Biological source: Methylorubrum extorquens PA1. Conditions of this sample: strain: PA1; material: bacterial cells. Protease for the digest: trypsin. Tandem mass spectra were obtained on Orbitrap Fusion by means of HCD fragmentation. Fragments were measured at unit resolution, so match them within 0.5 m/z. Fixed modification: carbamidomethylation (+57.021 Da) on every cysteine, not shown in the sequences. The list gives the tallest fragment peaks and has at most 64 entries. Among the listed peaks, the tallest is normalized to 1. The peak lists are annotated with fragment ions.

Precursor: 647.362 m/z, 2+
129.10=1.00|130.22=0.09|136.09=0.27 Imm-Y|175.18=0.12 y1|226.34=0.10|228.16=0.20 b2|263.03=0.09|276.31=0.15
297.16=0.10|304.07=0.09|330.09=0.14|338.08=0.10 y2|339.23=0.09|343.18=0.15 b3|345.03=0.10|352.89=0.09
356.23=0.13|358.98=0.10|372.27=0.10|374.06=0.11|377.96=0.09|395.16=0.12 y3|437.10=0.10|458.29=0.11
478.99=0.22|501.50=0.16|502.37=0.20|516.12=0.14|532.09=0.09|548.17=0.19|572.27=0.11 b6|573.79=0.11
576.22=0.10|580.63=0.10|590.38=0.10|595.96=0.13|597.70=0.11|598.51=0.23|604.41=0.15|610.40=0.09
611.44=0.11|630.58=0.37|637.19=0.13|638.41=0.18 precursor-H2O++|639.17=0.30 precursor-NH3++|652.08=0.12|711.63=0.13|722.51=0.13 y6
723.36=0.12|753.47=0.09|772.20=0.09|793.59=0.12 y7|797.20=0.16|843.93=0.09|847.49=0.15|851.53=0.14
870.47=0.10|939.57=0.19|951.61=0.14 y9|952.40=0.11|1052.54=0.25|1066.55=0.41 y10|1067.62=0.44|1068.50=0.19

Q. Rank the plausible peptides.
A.
1. VKDTGAITIGYR	0.99

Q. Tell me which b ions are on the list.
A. b2, b3 and b6.

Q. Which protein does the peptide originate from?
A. Amino acid ABC transporter substrate-binding protein (BK022_20160, A0A1S1P2L0), residues 33 to 44 (shared; other genes: 1).